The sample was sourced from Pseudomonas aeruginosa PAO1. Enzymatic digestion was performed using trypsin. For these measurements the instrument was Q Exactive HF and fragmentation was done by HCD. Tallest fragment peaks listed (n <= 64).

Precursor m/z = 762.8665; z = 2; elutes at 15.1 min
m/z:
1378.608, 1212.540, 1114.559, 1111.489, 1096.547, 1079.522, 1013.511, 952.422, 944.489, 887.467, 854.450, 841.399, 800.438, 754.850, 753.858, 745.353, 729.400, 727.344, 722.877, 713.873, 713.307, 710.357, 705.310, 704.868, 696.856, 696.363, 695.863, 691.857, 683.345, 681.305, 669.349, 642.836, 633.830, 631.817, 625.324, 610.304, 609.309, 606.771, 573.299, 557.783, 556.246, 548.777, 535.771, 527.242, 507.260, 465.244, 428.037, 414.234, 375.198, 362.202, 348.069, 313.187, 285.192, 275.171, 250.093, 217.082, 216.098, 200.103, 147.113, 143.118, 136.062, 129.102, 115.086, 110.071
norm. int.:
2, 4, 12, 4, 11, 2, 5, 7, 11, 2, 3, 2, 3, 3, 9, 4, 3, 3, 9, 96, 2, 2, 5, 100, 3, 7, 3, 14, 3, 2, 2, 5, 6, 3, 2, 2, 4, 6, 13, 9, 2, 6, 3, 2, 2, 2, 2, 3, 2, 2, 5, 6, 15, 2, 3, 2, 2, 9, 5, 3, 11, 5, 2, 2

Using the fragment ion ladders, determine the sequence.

The precursor ion (m/z 762.8665, charge 2+) has a neutral mass of 1523.718 Da.

y ions in order from the C-terminus, measured from water plus a proton (19.018):
y1 147.113: +128.095 = K
y2 275.171: +128.058 = Q
y3 362.202: +87.031 = S
y5 573.299: +211.097 = a gap that could be N + P
y6 729.400: +156.101 = R
y7 800.438: +71.038 = A
y8 887.467: +87.029 = S
y9 944.489: +57.022 = G
y10 1111.489: +167.000 = S(+79.97)
y11 1212.540: +101.051 = T
Final y -> MH+: 312.19 = maybe R + R

Reading the b ions from the N-terminus, with a proton (1.007) as the start:
b ion 200.103: +199.096 = a gap that could be A + Q
b ion 313.187: +113.084 = L/I
b ion 414.234: +101.047 = T
b ion 952.422: +538.188 = an open gap
b ion 1378.608: +426.186 = an open gap
What remains between the final b ion and the whole peptide (MH+, less water)? 128.11 = K

Together the steps give [gap 199.096]LTS[Phospho]GSAR[gap 211.097]SQK, with each open stretch written as its mass. I and L are not distinguished.

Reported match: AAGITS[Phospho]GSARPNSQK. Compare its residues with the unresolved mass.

- AAG: calculated 199.096, observed 199.096
- PN: calculated 211.096, observed 211.097
Peptide mass: 1523.709 Da (calculated).

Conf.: 99%
What each peak is:
| m/z | ion |
|---|---|
| 115.09 | a2 |
| 129.10 | y1-H2O |
| 147.11 | y1 |
| 200.10 | b3 |
| 216.10 | internal-SQ |
| 275.17 | y2 |
| 285.19 | a4 |
| 313.19 | b4 |
| 362.20 | y3 |
| 414.23 | b5 |
| 507.26 | y10-H3PO4++ |
| 556.25 | y10++ |
| 557.78 | y11-H3PO4++ |
| 573.30 | y5 |
| 606.77 | y11++ |
| 642.84 | y13-H3PO4++ |
| 713.87 | prec-H3PO4++ |
| 727.34 | y14++ |
| 729.40 | y6 |
| 753.86 | prec-H2O++ |
| 800.44 | y7 |
| 854.45 | b10-H3PO4 |
| 887.47 | y8 |
| 944.49 | y9 |
| 952.42 | b10 |
| 1013.51 | y10-H3PO4 |
| 1111.49 | y10 |
| 1114.56 | y11-H3PO4 |
| 1212.54 | y11 |
| 1378.61 | b14 |